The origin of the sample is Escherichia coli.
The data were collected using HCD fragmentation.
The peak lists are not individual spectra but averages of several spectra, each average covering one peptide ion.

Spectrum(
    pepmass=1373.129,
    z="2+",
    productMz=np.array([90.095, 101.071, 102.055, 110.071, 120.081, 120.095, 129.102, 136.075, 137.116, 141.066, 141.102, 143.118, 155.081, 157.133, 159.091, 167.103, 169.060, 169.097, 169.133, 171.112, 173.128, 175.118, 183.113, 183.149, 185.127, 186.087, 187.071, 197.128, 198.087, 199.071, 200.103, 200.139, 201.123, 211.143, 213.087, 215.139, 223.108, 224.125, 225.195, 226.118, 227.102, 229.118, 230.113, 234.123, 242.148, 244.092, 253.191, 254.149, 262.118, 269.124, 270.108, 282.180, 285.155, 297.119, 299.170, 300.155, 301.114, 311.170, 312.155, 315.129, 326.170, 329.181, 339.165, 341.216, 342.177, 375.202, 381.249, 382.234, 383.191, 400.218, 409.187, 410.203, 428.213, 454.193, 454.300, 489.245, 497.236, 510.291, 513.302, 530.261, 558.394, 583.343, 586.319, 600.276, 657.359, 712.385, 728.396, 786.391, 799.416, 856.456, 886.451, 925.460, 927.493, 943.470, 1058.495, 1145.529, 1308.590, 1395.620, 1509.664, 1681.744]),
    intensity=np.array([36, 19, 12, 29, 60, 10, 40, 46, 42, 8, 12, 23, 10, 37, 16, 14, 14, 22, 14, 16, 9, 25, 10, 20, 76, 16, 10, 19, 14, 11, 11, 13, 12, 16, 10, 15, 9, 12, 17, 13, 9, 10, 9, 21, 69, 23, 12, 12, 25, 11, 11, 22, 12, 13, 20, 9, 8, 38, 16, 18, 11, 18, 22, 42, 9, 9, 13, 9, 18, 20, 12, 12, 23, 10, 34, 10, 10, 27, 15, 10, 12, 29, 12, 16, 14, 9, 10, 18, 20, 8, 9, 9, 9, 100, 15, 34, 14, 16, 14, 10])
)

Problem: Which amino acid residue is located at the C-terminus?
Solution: Arginine, symbol R.

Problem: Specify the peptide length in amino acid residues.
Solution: Residues: 26.

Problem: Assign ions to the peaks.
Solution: y9+ at 943.470, b2+ at 185.127, y2+ at 242.148, imm(F) at 120.081, imm(Y) at 136.075, y3+ at 341.216, a2+ at 157.133, y4+ at 454.300, y11+ at 1145.529, y5+ at 583.343, b5+ at 428.213, internal EGG at 244.092, a5+ at 400.218, y7+ at 799.416, y13+ at 1395.620, y10+ at 1058.495, y12+ at 1308.590, y14+ at 1509.664, imm(E) at 102.055, b5-H2O+ at 410.203, internal GIN at 285.155, internal NFF at 409.187, y16+ at 1681.744, y8+ at 886.451, internal LEG at 300.155, y9-H2O+ at 925.460, internal GGIN at 342.177, y6+ at 712.385, internal INF at 375.202

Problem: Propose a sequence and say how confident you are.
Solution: {"ALEGGINFFDTANSYSDGSSEEIVGR[+10.0083]": "99%"}

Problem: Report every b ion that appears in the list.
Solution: b2 and b5.

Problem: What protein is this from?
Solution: 1-deoxyxylulose-5-phosphate synthase YajO (yajO, P77735), residues 47 to 72.

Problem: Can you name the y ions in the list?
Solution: y2, y3, y4, y5, y6, y7, y8, y9, y10, y11, y12, y13, y14 and y16.

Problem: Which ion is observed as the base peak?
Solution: At m/z 943.470: y9+, corresponding to the last 9 residues (GSSEEIVGR), charge 1+.